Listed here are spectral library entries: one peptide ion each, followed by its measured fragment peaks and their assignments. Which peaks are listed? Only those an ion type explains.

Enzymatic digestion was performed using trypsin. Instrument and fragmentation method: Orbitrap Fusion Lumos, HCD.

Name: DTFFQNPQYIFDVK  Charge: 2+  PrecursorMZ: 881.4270
147.113=11.6 (y1), 199.071=10.5 (b2-H2O), 217.082=14.4 (b2), 226.118=15.6 (int PQ), 246.181=26.5 (y2)
267.149=13.8 (int FF-CO), 295.144=10.1 (int FF), 346.139=77.8 (b3-H2O), 364.149=17.3 (b3), 389.181=27.4 (int PQY)
423.202=11.9 (int FFQ), 508.275=27.8 (y4), 511.218=12.7 (b4), 764.362=15.6 (int PQYIFD), 784.424=10.9 (y6)
1009.533=100.0 (y8), 1123.576=43.9 (y9), 1234.614=12.0 (y10-NH3), 1251.631=21.0 (y10)
Reliability: 0.99

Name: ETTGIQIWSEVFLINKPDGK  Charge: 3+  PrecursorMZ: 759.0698
159.091=36.0 (immonium W), 203.102=28.7 (a2), 204.134=48.8 (y2), 213.087=34.8 (b2-H2O), 214.155=38.1 (int IQ-CO)
242.149=47.2 (int IQ), 299.171=27.1 (int GIQ), 314.135=14.1 (b3-H2O), 316.151=13.7 (int SEV), 371.156=68.1 (b4-H2O)
389.164=15.1 (b4), 400.217=19.5 (int TGIQ), 416.213=100.0 (y4), 484.239=34.5 (b5-H2O), 544.309=41.5 (y5)
612.297=13.9 (b6-H2O), 630.356=15.6 (y11(2+)), 658.351=83.3 (y6), 673.869=52.6 (y12(2+)), 766.908=59.5 (y13(2+))
771.434=76.5 (y7), 823.450=75.9 (y14(2+)), 878.470=16.7 (y15-H2O(2+)), 878.971=57.3 (y15-NH3(2+)), 884.519=56.9 (y8)
887.479=55.8 (y15(2+)), 944.019=22.6 (y16(2+)), 1014.559=12.7 (y9-NH3), 1023.052=22.9 (y18(2+)), 1031.586=79.2 (y9)
1130.655=35.7 (y10), 1259.695=21.7 (y11), 1346.727=66.7 (y12), 1532.805=57.2 (y13)
Reliability: 0.99